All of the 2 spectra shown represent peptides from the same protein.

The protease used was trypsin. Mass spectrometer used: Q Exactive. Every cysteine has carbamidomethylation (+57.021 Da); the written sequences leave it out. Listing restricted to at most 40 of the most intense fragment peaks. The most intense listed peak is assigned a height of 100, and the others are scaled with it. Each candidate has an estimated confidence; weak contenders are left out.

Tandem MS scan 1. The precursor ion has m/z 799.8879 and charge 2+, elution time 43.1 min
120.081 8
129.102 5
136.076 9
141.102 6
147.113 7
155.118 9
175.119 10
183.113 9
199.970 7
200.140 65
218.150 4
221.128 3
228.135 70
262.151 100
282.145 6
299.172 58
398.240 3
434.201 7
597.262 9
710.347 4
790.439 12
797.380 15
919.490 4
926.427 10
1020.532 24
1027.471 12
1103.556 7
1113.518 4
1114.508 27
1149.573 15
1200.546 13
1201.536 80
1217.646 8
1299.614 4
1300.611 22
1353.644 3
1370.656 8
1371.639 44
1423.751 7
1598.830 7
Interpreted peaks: 175.12 [y1], 262.15 [y2], 434.20 [y4], 597.26 [y5], 710.35 [y6], 797.38 [y7], 926.43 [y8], 1027.47 [y9], 1114.51 [y10], 1201.54 [y11], 1300.61 [y12], 1371.64 [y13], 228.14 [b2], 299.17 [b3], 398.24 [b4], 282.15 [b3-NH3], 200.14 [a2], 136.08 [Y immonium]
Best hit: NIAVSSTESIYGN[Deamidated]SR
Match confidence: high, 99%

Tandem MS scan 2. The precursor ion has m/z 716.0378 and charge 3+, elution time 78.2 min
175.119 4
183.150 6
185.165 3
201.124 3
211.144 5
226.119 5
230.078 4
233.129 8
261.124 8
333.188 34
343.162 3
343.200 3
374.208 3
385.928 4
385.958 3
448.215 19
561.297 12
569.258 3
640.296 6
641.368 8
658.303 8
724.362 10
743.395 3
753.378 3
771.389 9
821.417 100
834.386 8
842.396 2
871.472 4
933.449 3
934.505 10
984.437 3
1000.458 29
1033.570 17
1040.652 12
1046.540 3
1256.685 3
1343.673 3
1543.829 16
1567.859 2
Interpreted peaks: 175.12 [y1], 333.19 [y3], 448.22 [y4], 561.30 [y5], 724.36 [y6], 821.42 [y7], 934.51 [y8], 1033.57 [y9], 343.20 [b4], 658.30 [b7], 771.39 [b8], 1000.46 [b10], 569.26 [b6-H2O], 640.30 [b7-H2O], 753.38 [b8-H2O], 743.40 [a8], 183.15 [internal LP-CO], 211.14 [internal LP], 230.08 [internal ND], 233.13 [internal PY-CO], 261.12 [internal PY], 343.16 [internal IND], 374.21 [internal LPY]
Best hit: TGIAEDAINDIVLPYIN[Deamidated]SAR
Match confidence: high, 99%

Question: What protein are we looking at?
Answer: Dipeptidase (FUT82_00965, A0A0B7H1H7, Treponema phagedenis).

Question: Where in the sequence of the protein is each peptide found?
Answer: NIAVSSTESIYGNSR (102-116), TGIAEDAINDIVLPYINSAR (126-145).

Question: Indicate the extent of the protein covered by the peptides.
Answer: 7%, that is 35 of 483 residues.